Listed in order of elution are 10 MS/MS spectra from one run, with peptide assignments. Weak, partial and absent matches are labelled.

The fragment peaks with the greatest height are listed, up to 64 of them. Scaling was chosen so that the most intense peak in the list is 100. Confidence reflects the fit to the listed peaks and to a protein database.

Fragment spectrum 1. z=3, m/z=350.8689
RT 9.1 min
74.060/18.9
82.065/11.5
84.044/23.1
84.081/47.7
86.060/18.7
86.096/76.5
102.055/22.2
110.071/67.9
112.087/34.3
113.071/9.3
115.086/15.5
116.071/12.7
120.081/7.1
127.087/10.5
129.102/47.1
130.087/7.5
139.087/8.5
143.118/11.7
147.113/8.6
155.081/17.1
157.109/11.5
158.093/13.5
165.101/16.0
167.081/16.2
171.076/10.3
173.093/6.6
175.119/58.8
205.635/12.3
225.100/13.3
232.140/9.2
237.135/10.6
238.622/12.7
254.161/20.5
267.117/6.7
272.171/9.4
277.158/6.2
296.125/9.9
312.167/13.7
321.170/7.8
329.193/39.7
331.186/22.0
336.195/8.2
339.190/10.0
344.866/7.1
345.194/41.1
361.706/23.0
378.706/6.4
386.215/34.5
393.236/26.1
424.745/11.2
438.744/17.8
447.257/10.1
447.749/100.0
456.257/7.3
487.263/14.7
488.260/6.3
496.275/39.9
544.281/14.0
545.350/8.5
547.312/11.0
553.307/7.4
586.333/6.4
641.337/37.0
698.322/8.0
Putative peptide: RPRPGTGPGR (prob. 99%)
Modifications: none
Calculated monoisotopic mass: 1049.5843 Da
Bonds covered: 9 of 9
Protein: Prolargin (PRELP, P51888)
Interpreted peaks:
74.060/18.9 [Imm-T]
82.065/11.5 [?]
84.044/23.1 [?]
84.081/47.7 [?]
86.060/18.7 [?]
86.096/76.5 [?]
102.055/22.2 [?]
110.071/67.9 [?]
112.087/34.3 [Imm-R-NH3]
113.071/9.3 [?]
115.086/15.5 [?]
116.071/12.7 [?]
120.081/7.1 [?]
127.087/10.5 [int. PG-CO]
129.102/47.1 [?]
130.087/7.5 [?]
139.087/8.5 [?]
143.118/11.7 [?]
147.113/8.6 [?]
155.081/17.1 [int. PG]
157.109/11.5 [y1-H2O]
158.093/13.5 [y1-NH3]
165.101/16.0 [y3++]
167.081/16.2 [?]
171.076/10.3 [?]
173.093/6.6 [?]
175.119/58.8 [y1]
205.635/12.3 [b3++]
225.100/13.3 [?]
232.140/9.2 [y2]
237.135/10.6 [b2-NH3]
238.622/12.7 [?]
254.161/20.5 [b2]
267.117/6.7 [?]
272.171/9.4 [?]
277.158/6.2 [?]
296.125/9.9 [?]
312.167/13.7 [y3-NH3]
321.170/7.8 [y7++]
329.193/39.7 [y3]
331.186/22.0 [?]
336.195/8.2 [?]
339.190/10.0 [?]
344.866/7.1 [precursor-H2O+++]
345.194/41.1 [precursor-NH3+++]
361.706/23.0 [b7++]
378.706/6.4 [?]
386.215/34.5 [y4]
393.236/26.1 [b3-NH3]
424.745/11.2 [?]
438.744/17.8 [b9++]
447.257/10.1 [?]
447.749/100.0 [y9++]
456.257/7.3 [?]
487.263/14.7 [y5]
488.260/6.3 [?]
496.275/39.9 [?]
544.281/14.0 [y6]
545.350/8.5 [?]
547.312/11.0 [b5-NH3]
553.307/7.4 [?]
586.333/6.4 [?]
641.337/37.0 [y7]
698.322/8.0 [?]

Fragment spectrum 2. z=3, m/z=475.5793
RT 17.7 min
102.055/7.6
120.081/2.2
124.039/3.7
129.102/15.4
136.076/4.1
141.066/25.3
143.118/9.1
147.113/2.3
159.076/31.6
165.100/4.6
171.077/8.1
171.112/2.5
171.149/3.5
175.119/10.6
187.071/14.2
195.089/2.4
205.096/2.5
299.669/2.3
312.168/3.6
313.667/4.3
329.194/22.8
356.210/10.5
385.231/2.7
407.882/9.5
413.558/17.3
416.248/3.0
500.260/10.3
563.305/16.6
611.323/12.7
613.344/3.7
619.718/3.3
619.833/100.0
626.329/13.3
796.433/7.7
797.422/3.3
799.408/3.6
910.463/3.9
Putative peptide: no confident match

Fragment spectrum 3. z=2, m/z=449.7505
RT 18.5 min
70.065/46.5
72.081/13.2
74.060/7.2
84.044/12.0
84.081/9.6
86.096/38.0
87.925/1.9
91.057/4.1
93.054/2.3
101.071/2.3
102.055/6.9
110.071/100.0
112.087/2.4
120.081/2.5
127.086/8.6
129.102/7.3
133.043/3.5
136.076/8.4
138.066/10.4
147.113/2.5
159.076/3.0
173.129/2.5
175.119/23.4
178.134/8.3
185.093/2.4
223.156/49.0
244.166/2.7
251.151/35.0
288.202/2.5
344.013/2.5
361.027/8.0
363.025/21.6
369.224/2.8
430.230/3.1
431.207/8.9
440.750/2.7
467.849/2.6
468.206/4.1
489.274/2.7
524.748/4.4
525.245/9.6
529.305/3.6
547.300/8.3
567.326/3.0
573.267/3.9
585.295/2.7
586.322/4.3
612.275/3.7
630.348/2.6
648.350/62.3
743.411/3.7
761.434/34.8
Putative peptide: HLTVC(cam)IR (prob. 99%)
Modifications: carbamidomethylation on C5
Calculated monoisotopic mass: 897.4855 Da
Bonds covered: 5 of 6
Protein: Meteorin-like protein (METRNL, Q641Q3)
Interpreted peaks:
70.065/46.5 [?]
72.081/13.2 [Imm-V]
74.060/7.2 [Imm-T]
84.044/12.0 [?]
84.081/9.6 [?]
86.096/38.0 [Imm-L/I]
87.925/1.9 [?]
91.057/4.1 [?]
93.054/2.3 [?]
101.071/2.3 [?]
102.055/6.9 [?]
110.071/100.0 [Imm-H]
112.087/2.4 [Imm-R-NH3]
120.081/2.5 [?]
127.086/8.6 [?]
129.102/7.3 [?]
133.043/3.5 [Imm-C(cam)]
136.076/8.4 [?]
138.066/10.4 [?]
147.113/2.5 [?]
159.076/3.0 [?]
173.129/2.5 [?]
175.119/23.4 [y1]
178.134/8.3 [?]
185.093/2.4 [?]
223.156/49.0 [a2]
244.166/2.7 [?]
251.151/35.0 [b2]
288.202/2.5 [y2]
344.013/2.5 [?]
361.027/8.0 [?]
363.025/21.6 [?]
369.224/2.8 [?]
430.230/3.1 [?]
431.207/8.9 [y3-NH3]
440.750/2.7 [precursor-H2O++]
467.849/2.6 [?]
468.206/4.1 [?]
489.274/2.7 [?]
524.748/4.4 [?]
525.245/9.6 [?]
529.305/3.6 [?]
547.300/8.3 [y4]
567.326/3.0 [?]
573.267/3.9 [?]
585.295/2.7 [?]
586.322/4.3 [?]
612.275/3.7 [?]
630.348/2.6 [?]
648.350/62.3 [y5]
743.411/3.7 [?]
761.434/34.8 [y6]

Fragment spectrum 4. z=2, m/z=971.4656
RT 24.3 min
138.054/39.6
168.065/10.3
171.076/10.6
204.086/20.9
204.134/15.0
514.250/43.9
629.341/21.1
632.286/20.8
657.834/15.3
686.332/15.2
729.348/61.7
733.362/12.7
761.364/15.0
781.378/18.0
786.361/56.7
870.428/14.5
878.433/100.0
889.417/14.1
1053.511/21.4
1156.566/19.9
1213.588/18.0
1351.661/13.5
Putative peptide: unknown

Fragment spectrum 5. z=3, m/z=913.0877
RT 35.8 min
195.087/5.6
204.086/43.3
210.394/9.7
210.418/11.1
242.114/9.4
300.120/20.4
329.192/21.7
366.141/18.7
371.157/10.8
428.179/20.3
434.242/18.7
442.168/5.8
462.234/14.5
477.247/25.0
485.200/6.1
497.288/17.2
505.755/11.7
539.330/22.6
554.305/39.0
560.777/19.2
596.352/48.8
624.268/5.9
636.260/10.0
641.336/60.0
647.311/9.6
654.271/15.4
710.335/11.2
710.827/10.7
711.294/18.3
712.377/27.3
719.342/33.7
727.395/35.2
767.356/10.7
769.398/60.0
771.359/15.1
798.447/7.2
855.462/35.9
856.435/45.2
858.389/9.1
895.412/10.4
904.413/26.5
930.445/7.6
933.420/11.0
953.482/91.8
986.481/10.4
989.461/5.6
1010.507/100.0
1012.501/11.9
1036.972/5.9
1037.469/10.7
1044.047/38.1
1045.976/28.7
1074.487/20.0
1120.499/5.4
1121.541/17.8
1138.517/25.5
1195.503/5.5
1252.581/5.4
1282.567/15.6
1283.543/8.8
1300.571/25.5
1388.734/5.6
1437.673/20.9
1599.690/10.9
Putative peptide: no confident match

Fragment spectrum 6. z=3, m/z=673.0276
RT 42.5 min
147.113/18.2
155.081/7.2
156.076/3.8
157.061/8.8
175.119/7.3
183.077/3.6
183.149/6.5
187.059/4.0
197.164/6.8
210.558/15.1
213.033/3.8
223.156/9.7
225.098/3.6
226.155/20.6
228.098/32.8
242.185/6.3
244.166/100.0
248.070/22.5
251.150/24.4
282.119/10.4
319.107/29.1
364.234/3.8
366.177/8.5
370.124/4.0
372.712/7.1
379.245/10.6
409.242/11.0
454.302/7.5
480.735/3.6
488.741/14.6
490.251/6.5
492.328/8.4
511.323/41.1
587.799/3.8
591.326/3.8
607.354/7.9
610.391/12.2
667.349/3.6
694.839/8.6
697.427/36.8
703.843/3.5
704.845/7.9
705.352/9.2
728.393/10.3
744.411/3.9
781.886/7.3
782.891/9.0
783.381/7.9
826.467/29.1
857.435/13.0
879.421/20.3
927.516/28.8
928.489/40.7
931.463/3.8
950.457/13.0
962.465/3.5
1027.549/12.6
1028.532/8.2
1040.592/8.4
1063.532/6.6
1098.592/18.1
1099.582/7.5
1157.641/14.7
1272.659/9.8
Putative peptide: no confident match
Seems to contain ions of: SC(cam)AVAEYGVYVK (2+), giving 147.113 is y1; 248.070 is b2; 319.107 is b3; 409.242 is y3; 728.393 is y6; 857.435 is y7; 1027.549 is y9

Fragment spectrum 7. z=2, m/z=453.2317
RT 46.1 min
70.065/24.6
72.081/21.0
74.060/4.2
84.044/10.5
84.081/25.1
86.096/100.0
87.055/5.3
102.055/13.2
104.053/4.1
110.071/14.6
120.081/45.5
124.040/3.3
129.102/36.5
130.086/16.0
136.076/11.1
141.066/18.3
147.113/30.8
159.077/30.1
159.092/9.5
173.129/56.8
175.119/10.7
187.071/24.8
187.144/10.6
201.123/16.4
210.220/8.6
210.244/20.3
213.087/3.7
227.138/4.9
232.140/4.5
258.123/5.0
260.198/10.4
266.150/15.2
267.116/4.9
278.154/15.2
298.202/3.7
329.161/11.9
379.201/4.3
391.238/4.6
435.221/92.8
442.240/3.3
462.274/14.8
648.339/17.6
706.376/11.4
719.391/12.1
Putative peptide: GEAWALMK (prob. 99%)
Modifications: none
Calculated monoisotopic mass: 904.4477 Da
Bonds covered: 5 of 7
Protein: Spondin-2 (SPON2, Q9BUD6)
Interpreted peaks:
70.065/24.6 [?]
72.081/21.0 [?]
74.060/4.2 [?]
84.044/10.5 [Imm-E-H2O]
84.081/25.1 [Imm-K-NH3]
86.096/100.0 [Imm-L/I]
87.055/5.3 [?]
102.055/13.2 [Imm-E]
104.053/4.1 [Imm-M]
110.071/14.6 [?]
120.081/45.5 [?]
124.040/3.3 [?]
129.102/36.5 [y1-H2O]
130.086/16.0 [y1-NH3]
136.076/11.1 [?]
141.066/18.3 [?]
147.113/30.8 [y1]
159.077/30.1 [a2]
159.092/9.5 [Imm-W]
173.129/56.8 [?]
175.119/10.7 [?]
187.071/24.8 [b2]
187.144/10.6 [?]
201.123/16.4 [?]
210.220/8.6 [?]
210.244/20.3 [?]
213.087/3.7 [?]
227.138/4.9 [?]
232.140/4.5 [?]
258.123/5.0 [?]
260.198/10.4 [?]
266.150/15.2 [?]
267.116/4.9 [?]
278.154/15.2 [y2]
298.202/3.7 [?]
329.161/11.9 [int. AWA]
379.201/4.3 [?]
391.238/4.6 [y3]
435.221/92.8 [?]
442.240/3.3 [?]
462.274/14.8 [y4]
648.339/17.6 [?]
706.376/11.4 [?]
719.391/12.1 [y6]

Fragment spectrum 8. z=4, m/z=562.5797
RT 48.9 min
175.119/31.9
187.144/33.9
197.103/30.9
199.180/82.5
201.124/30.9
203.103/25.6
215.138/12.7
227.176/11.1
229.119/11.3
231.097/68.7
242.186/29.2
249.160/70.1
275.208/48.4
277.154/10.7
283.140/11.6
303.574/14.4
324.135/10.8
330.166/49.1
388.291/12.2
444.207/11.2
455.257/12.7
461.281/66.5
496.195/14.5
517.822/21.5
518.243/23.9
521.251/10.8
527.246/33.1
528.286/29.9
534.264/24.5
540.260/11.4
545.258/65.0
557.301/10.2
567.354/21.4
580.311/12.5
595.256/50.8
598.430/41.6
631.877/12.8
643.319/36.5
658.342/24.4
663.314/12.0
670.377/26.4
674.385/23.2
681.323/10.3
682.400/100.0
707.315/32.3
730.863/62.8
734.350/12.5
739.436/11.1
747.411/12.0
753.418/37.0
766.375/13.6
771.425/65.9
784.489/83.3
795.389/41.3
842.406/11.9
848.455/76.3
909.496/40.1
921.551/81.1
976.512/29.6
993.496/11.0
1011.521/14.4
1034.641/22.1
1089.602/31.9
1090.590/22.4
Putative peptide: LIKEGETITEVIHGEPIIKK (prob. 99%)
Modifications: none
Calculated monoisotopic mass: 2246.2886 Da
Bonds covered: 12 of 19
Protein: Periostin (POSTN, Q15063)
Interpreted peaks:
175.119/31.9 [?]
187.144/33.9 [?]
197.103/30.9 [?]
199.180/82.5 [a2]
201.124/30.9 [?]
203.103/25.6 [?]
215.138/12.7 [?]
227.176/11.1 [b2]
229.119/11.3 [?]
231.097/68.7 [?]
242.186/29.2 [?]
249.160/70.1 [?]
275.208/48.4 [y2]
277.154/10.7 [?]
283.140/11.6 [?]
303.574/14.4 [?]
324.135/10.8 [?]
330.166/49.1 [int. TEV]
388.291/12.2 [y3]
444.207/11.2 [int. KEGE]
455.257/12.7 [?]
461.281/66.5 [y8++]
496.195/14.5 [?]
517.822/21.5 [y9++]
518.243/23.9 [?]
521.251/10.8 [?]
527.246/33.1 [?]
528.286/29.9 [?]
534.264/24.5 [?]
540.260/11.4 [?]
545.258/65.0 [?]
557.301/10.2 [?]
567.354/21.4 [y10++]
580.311/12.5 [?]
595.256/50.8 [?]
598.430/41.6 [y5]
631.877/12.8 [y11++]
643.319/36.5 [?]
658.342/24.4 [?]
663.314/12.0 [?]
670.377/26.4 [b6]
674.385/23.2 [y18+++]
681.323/10.3 [?]
682.400/100.0 [y12++]
707.315/32.3 [?]
730.863/62.8 [?]
734.350/12.5 [?]
739.436/11.1 [?]
747.411/12.0 [?]
753.418/37.0 [b7-H2O]
766.375/13.6 [?]
771.425/65.9 [b7]
784.489/83.3 [y7]
795.389/41.3 [?]
842.406/11.9 [?]
848.455/76.3 [?]
909.496/40.1 [?]
921.551/81.1 [y8]
976.512/29.6 [?]
993.496/11.0 [?]
1011.521/14.4 [?]
1034.641/22.1 [y9]
1089.602/31.9 [?]
1090.590/22.4 [?]

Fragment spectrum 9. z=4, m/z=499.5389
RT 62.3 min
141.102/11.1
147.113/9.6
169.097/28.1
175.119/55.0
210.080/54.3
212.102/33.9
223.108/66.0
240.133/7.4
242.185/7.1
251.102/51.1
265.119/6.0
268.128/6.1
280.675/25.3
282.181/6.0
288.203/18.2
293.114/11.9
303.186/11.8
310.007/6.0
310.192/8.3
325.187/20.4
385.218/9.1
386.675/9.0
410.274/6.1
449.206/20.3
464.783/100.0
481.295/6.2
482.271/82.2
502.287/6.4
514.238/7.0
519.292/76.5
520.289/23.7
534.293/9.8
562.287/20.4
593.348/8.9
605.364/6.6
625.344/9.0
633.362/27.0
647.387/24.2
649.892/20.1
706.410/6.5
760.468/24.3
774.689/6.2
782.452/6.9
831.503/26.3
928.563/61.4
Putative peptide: VKEYILSYAPALKPFGAK (prob. 90%)
Modifications: none
Calculated monoisotopic mass: 1994.1241 Da
Bonds covered: 8 of 17
Protein: Fibronectin type III domain-containing protein 1 (FNDC1, Q4ZHG4)
Interpreted peaks:
141.102/11.1 [?]
147.113/9.6 [y1]
169.097/28.1 [?]
175.119/55.0 [?]
210.080/54.3 [?]
212.102/33.9 [?]
223.108/66.0 [?]
240.133/7.4 [int. APA]
242.185/7.1 [?]
251.102/51.1 [?]
265.119/6.0 [?]
268.128/6.1 [?]
280.675/25.3 [?]
282.181/6.0 [int. PAL]
288.203/18.2 [?]
293.114/11.9 [?]
303.186/11.8 [?]
310.007/6.0 [?]
310.192/8.3 [y9+++]
325.187/20.4 [?]
385.218/9.1 [?]
386.675/9.0 [?]
410.274/6.1 [int. PALK]
449.206/20.3 [?]
464.783/100.0 [y9++]
481.295/6.2 [?]
482.271/82.2 [?]
502.287/6.4 [?]
514.238/7.0 [?]
519.292/76.5 [y5]
520.289/23.7 [?]
534.293/9.8 [b9++]
562.287/20.4 [?]
593.348/8.9 [?]
605.364/6.6 [a5]
625.344/9.0 [y12++]
633.362/27.0 [b5]
647.387/24.2 [y6]
649.892/20.1 [?]
706.410/6.5 [?]
760.468/24.3 [y7]
774.689/6.2 [?]
782.452/6.9 [?]
831.503/26.3 [y8]
928.563/61.4 [y9]

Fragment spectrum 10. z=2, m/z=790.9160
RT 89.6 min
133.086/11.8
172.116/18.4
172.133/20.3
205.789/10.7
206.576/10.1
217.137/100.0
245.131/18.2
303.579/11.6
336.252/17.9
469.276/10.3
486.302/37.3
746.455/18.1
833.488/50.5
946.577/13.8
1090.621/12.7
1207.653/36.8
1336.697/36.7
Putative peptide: unknown

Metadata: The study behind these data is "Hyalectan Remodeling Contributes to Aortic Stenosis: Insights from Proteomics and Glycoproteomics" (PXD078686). The origin of the sample is Homo sapiens. Human aortic valve leaflets from heart transplant donors (controls) and from patients with calcific aortic valve disease, the latter split into noncalcified and calcified regions, were profiled by extracellular matrix proteomics to study hyalectan remodelling. This dataset holds the guanidine hydrochloride (core matrisome) extracts. Proteins were proteolysed with trypsin. Note that the data were acquired on Q Exactive HF with HCD fragmentation.